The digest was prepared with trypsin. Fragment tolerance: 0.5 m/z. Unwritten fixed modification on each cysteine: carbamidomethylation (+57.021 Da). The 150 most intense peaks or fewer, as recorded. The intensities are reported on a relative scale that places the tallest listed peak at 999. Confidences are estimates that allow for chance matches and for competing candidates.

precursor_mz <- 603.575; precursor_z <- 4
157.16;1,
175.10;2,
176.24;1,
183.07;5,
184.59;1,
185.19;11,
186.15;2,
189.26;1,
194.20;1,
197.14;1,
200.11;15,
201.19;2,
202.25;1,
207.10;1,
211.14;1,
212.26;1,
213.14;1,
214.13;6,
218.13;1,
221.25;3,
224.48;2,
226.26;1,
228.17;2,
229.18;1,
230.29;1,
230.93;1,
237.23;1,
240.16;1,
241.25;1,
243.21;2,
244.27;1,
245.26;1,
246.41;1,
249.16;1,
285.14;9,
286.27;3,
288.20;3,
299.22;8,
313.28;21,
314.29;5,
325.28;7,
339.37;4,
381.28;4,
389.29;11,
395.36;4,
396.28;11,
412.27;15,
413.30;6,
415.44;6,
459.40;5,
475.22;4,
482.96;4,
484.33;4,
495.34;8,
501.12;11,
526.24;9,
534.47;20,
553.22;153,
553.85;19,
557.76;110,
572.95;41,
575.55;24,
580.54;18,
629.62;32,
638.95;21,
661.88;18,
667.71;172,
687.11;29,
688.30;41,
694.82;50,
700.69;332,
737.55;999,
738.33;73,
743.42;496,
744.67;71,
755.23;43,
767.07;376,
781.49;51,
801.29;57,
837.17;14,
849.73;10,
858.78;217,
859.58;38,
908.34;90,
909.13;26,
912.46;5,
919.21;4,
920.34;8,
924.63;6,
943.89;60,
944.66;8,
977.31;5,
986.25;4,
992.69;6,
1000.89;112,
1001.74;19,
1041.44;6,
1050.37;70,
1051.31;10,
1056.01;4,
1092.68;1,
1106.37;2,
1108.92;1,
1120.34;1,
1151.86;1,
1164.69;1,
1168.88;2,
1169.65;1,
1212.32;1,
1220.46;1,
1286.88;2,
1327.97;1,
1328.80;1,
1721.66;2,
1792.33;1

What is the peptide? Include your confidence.
  IAQVNAVDLDEVLNRKEDLEK: 99%

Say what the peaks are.
687.11: y11++
744.67: y12++ +D
801.29: y13++ +L
534.47: y13+++
858.78: y14++ +D
908.34: y15++ +V
943.89: y16++ +A
629.62: y16+++
1000.89: y17++ +N
667.71: y17+++
1050.37: y18++ +V
700.69: y18+++
767.07: y20+++ +AQ
313.28: b3 +IAQ
743.42: y19+++ or y6-H2O